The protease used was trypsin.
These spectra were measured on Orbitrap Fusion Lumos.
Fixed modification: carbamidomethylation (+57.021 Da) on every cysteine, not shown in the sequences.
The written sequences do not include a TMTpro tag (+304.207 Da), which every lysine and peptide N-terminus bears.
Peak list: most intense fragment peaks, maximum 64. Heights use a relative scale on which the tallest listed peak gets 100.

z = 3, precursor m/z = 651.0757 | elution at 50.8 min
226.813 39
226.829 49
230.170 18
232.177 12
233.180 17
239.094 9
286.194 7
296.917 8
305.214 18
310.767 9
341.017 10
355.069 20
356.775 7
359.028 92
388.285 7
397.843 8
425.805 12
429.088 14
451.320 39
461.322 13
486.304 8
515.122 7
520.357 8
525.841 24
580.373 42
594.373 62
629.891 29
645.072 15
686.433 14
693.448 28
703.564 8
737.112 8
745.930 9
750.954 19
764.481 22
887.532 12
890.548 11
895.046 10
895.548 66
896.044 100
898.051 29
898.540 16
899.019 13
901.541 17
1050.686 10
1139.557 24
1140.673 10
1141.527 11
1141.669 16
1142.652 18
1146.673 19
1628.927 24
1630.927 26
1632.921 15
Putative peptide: KLAEHALEK
P(correct): 99%
Modifications: only the fixed ones
Monoisotopic mass: 1950.2084 Da
Precursor mass error: -1.6 ppm
Matched intensity: 28%
Bonds covered: 7 of 8
Neutral mass: 1950.205 Da
Order not shown by the fragments: K1-L2
Peak annotations: 305.214: intact tag, 425.805: b(2)^2, 451.320: y(1), 461.322: b(3)^2, 525.841: b(4)^2, 594.373: b(5)^2, 629.891: b(6)^2, 645.072: p-18^3, 686.433: b(7)^2, 693.448: y(3), 750.954: b(8)^2, 764.481: y(4), 901.541: y(5), 1050.686: b(4)